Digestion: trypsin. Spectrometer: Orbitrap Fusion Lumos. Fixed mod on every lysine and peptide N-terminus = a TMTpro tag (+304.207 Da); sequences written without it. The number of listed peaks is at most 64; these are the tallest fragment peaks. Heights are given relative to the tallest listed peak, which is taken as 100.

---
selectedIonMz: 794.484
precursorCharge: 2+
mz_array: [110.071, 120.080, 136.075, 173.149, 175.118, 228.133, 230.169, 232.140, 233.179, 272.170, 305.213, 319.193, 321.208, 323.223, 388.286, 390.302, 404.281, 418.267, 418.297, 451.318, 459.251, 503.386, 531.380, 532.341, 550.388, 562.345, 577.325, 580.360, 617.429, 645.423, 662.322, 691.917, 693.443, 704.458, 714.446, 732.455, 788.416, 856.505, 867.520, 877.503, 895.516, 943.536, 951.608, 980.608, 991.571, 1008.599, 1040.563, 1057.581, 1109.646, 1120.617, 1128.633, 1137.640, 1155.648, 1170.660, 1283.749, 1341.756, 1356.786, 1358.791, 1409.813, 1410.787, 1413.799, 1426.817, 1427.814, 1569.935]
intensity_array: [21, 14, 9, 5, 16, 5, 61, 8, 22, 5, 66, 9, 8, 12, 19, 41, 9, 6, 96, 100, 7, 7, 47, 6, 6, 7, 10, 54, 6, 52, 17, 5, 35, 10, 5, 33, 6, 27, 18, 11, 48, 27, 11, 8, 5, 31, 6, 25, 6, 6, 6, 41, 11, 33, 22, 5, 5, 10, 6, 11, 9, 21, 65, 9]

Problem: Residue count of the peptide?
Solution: 8 amino acid residues.

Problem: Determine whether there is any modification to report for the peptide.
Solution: The answer is no.

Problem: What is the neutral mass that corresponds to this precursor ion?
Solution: 1586.953 Da. Working: subtract the proton mass 1.00728 from the m/z, then multiply by 2.

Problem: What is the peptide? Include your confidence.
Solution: LLNSYLEK, near certain, 99%

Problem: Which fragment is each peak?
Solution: y1 = 451.318, y2 = 580.360, y3 = 693.443, y4 = 856.505, y5 = 943.536, y6 = 1057.581, y7 = 1170.660, b1 = 418.297, b2 = 531.380, b3 = 645.423, b4 = 732.455, b5 = 895.516, b6 = 1008.599, b7 = 1137.640, y2-18 = 562.345, y7-17(2+) = 577.325, b4-18 = 714.446, b5-18 = 877.503, b6-17 = 991.571, b7-17 = 1120.617, a1 = 390.302, a2 = 503.386, a3 = 617.429, a4 = 704.458, a5 = 867.520, a6 = 980.608, a7 = 1109.646, int LN = 228.133, Imm-Y = 136.075, cleaved tag = 305.213